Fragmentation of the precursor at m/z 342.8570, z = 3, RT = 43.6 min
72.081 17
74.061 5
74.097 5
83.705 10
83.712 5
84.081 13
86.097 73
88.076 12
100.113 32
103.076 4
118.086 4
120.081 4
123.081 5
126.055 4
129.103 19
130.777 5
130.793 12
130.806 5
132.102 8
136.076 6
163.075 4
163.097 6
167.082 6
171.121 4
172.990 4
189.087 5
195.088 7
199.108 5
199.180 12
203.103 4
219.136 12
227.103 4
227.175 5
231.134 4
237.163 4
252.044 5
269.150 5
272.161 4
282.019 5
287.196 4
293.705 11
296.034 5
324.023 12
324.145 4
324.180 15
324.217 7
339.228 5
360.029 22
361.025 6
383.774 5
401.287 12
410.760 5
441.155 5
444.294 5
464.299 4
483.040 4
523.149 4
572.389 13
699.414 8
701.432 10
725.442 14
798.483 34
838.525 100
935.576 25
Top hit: GHMDGKIRL
ID confidence: fairly confident, 95%
Formula: C43H75N15O12S | Theoretical neutral mass: 1025.5440 Da | Error: +5.0 ppm | Bonds covered: 5 of 8 | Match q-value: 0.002 | Species: Homo sapiens | Residues the ladder does not order: G1-H2, G5-K6, I7-R8
Annotation:
imm. K-NH3: 84.08
imm. L/I: 86.10
y1: 132.10
b2: 195.09
y5^2: 293.71
y3: 401.29
b4: 441.16
y6: 701.43

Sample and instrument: The sample comes from Homo sapiens. Conditions of this sample: material: lung tumor tissue; clinical group: non-small cell lung carcinoma; extract: MHC class I immunoprecipitation (W6/32), eluted peptides. No protease was added before measurement. Tandem mass spectra were obtained on orbitrap.